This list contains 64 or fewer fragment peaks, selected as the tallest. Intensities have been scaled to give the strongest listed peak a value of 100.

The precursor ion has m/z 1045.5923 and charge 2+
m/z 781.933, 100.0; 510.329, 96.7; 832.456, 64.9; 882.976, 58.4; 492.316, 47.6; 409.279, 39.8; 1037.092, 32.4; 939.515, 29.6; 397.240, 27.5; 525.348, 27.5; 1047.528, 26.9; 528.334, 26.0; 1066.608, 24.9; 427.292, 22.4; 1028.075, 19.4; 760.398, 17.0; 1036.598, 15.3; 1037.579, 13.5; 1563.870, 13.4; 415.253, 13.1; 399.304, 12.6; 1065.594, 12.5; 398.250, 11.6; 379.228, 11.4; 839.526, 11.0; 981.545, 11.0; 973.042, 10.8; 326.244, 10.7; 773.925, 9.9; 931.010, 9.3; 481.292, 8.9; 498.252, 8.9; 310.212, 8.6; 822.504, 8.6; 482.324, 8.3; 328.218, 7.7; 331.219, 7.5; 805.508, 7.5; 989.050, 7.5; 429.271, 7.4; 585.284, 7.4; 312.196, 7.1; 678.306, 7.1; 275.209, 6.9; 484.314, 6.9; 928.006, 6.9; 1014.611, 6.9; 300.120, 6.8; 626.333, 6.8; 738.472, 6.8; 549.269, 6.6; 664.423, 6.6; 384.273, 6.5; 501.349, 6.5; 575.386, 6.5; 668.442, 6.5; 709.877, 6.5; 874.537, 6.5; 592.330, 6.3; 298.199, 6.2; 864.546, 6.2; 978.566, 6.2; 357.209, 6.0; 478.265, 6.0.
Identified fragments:
275.21,y2 +KK
525.35,y4 +HL
978.57,y8
1065.59,y9 +S
626.33,y11++ +AD
781.93,y14++ +PLT
832.46,y15++ +T
882.98,y16++ +T
939.52,y17++ +L
989.05,y18++ +V
326.24,b3 +IVL
427.29,b4 +T
528.33,b5 +T
738.47,b7 +PL
839.53,b8 +T
931.01,y17-NH3++
409.28,b4-H2O
510.33,b5-H2O
1036.60,precursor-H2O++
1037.09,precursor-NH3++
300.12,int(DSP)
415.25,int(VLTT)
498.25,int(PLTAD)
585.28,int(PLTADS)
Plausible peptides:
- IVLTTPLTADSPINEHLKK (prob. 0.99)
Formula: C94H160N24O29
Calculated mass: 2089.1783 Da
Error: -3.9 ppm
Matched intensity: 59%
Bonds covered: 11 of 18
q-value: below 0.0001

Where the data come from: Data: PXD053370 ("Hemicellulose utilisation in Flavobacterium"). Organism of origin: Flavobacterium sp. F52. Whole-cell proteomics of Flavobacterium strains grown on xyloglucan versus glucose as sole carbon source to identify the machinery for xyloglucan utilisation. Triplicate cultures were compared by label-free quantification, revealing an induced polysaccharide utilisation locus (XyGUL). Proteolysis was carried out with trypsin. The experiment used Orbitrap Fusion as its mass spectrometer.